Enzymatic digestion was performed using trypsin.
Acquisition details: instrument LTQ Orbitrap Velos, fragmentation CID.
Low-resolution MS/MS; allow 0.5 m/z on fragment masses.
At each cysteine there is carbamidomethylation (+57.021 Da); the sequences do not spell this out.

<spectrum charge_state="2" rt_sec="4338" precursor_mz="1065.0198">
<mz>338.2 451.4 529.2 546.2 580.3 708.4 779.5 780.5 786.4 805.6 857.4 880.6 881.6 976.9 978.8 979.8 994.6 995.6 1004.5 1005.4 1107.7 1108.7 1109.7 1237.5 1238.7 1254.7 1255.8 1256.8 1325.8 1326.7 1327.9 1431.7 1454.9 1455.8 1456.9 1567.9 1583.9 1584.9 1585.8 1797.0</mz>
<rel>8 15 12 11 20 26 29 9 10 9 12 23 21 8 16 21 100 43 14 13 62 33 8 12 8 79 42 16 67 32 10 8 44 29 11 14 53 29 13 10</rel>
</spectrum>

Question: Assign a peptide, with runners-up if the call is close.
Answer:
1) TACNVEEAFINTAKEIYR, 99%

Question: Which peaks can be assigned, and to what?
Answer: 338.2 (y2) | 451.4 (y3) | 529.2 (b5-NH3) | 546.2 (b5) | 580.3 (y4) | 708.4 (y5) | 779.5 (y6) | 780.5 (y6 isotope) | 786.4 (b7-H2O) | 857.4 (b8-H2O) | 880.6 (y7) | 994.6 (y8) | 995.6 (y8 isotope) | 1004.5 (b9-H2O) | 1107.7 (y9) | 1108.7 (y9 isotope) | 1254.7 (y10) | 1255.8 (y10 isotope) | 1325.8 (y11) | 1326.7 (y11 isotope) | 1454.9 (y12) | 1455.8 (y12 isotope) | 1583.9 (y13) | 1584.9 (y13 isotope) | 1797.0 (y15)

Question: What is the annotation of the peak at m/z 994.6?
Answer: m/z 994.6: y8, the last 8 residues (NTAKEIYR), charge 1+.

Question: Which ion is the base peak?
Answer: The annotation at m/z 994.6 is y8, which stands for the last 8 residues (NTAKEIYR), charge 1+.